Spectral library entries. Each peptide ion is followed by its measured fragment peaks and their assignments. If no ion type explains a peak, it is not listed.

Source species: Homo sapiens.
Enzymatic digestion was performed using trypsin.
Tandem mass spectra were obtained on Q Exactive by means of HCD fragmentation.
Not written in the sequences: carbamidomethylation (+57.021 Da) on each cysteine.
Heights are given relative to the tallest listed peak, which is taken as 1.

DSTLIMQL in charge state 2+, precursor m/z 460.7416
	74.06/0.086 = T immonium
	84.04/0.427 = Q-NH3 immonium
	86.10/1.000 = L/I immonium
	88.04/0.084 = a1
	101.07/0.342 = Q immonium
	104.05/0.653 = M immonium
	132.10/0.530 = y1
	175.07/0.185 = a2
	187.14/0.093 = internal TL-CO
	197.13/0.359 = internal TL-H2O
	199.18/0.090 = internal LI-CO
	203.07/0.132 = b2
	215.14/0.201 = internal TL
	227.17/0.072 = internal LI
	242.15/0.333 = y2-H2O
	243.13/0.427 = y2-NH3
	260.11/0.181 = internal MQ
	260.16/0.097 = y2
	286.10/0.745 = b3-H2O
	304.11/0.311 = b3
	374.17/0.098 = y3-NH3
	389.20/0.066 = a4
	399.19/0.494 = b4-H2O
	417.20/0.270 = b4
	530.28/0.089 = b5
Estimated confidence: 99%